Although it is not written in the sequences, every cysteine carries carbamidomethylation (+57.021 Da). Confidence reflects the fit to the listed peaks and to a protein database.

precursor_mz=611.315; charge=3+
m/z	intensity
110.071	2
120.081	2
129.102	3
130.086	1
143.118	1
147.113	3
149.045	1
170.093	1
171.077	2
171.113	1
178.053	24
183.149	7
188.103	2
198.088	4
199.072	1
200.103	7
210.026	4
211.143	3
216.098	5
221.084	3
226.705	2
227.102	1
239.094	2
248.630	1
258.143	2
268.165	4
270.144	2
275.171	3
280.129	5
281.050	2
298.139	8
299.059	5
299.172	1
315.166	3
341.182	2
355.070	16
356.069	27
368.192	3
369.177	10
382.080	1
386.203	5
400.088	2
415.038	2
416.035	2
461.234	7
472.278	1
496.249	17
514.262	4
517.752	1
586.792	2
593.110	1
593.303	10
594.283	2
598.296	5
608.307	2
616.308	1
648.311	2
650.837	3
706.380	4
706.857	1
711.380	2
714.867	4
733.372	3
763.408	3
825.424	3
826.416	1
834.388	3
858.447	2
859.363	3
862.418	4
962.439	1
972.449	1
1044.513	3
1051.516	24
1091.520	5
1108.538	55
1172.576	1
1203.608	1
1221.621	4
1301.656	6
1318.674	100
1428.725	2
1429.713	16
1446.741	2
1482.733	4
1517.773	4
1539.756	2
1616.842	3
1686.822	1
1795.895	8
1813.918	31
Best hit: QSVAQPLGPENLHGEQK
Confidence in the match: high
Other possibilities: none close
Modified residues: none; Intensity explained: 66%; Backbone bonds with an ion: 14 of 16; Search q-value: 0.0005; Source protein: Ubiquitin carboxyl-terminal hydrolase 20 (USP20, Q9Y2K6); Location: 890-906; Taxon: Homo sapiens; Precursor neutral mass: 1830.923 Da
Peaks accounted for: Imm-H = 110.071 | y1-18 = 129.102 | y1-17 = 130.086 | VA-28 internal = 143.118 | y1 = 147.113 | VA internal = 171.113 | PL-28 internal = 183.149 | a2 = 188.103 | b2-18 = 198.088 | b2-17 = 199.072 | AQ internal = 200.103 | PL internal = 211.143 | b2 = 216.098 | PE internal = 227.102 | y2-17 = 258.143 | PLG internal = 268.165 | y2 = 275.171 | b3-17 = 298.139 | VAQ internal = 299.172 | b3 = 315.166 | b4-18 = 368.192 | b4-17 = 369.177 | b4 = 386.203 | y4 = 461.234 | b5-18 = 496.249 | b5 = 514.262 | y9-17^2 = 517.752 | b6-18 = 593.303 | b6-17 = 594.283 | y5 = 598.296 | PLGPEN internal = 608.307 | PENLHG internal = 648.311 | y12-18^2 = 650.837 | y6 = 711.380 | b14^2 = 714.867 | b8-18 = 763.408 | y7 = 825.424 | y9 = 1051.516 | y10-17 = 1091.520 | y10 = 1108.538 | y11-18 = 1203.608 | y11 = 1221.621 | y12-17 = 1301.656 | y12 = 1318.674 | b14 = 1428.725 | y13-17 = 1429.713 | y13 = 1446.741 | y14 = 1517.773 | b15-18 = 1539.756 | y15 = 1616.842

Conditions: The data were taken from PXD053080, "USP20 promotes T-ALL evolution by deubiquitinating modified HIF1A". Sample origin: Homo sapiens. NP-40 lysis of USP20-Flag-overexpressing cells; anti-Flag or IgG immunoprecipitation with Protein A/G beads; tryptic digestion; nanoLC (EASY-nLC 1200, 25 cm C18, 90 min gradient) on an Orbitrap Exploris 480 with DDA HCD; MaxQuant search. Recorded for this sample: material: cell lysate immunoprecipitate; genotype: USP20-Flag overexpression; treatment: anti-Flag (USP20-Flag) pull-down. Digest: trypsin. Measured on Orbitrap Exploris 480. Charge deconvolution was applied to those fragments whose charge was readable.